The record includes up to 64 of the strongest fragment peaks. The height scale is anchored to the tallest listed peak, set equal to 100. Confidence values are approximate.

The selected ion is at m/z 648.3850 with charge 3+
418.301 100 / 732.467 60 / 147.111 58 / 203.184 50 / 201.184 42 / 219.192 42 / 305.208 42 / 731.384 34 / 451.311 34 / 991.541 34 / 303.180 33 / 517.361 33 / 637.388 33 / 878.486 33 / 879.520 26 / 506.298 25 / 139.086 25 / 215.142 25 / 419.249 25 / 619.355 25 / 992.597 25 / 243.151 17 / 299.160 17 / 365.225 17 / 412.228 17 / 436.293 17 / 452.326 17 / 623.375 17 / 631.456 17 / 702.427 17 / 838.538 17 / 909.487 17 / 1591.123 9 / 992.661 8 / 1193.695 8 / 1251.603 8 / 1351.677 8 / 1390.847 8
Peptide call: [+304.2054]-NSILFLNSLDAK[+304.2054] [high, 98%]
Molecular formula: C74[13C]14H147N21[15N]2O25; Calculated mass: 1942.1349 Da; Mass error: -0.9 ppm; Explained intensity: 20%; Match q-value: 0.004; Protein's organism: Homo sapiens; Measured neutral mass: 1942.133 Da; Order not shown by the fragments: S2-L4, N7-S8, D10-A11
Explained peaks:
419.25	b1
451.31	y1
637.39	y3
732.47	b4
879.52	b5
992.60	b6
1193.70	b8

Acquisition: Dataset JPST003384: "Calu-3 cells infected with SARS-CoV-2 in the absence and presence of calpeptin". The analysed material came from Homo sapiens. The study examines how the proteome of the human lung adenocarcinoma cell line Calu-3 changes on SARS-CoV-2 infection. Infection was done with and without calpeptin, a cysteine protease inhibitor that acts on the viral protease Mpro and on host cathepsin L and calpain. Each sample was fractionated, apparently by cation exchange, and the fractions were analysed by LC-MS/MS. The sample: strain: Calu-3; material: cells. Enzymatic digestion was performed using trypsin. The instrument was TripleTOF 5600.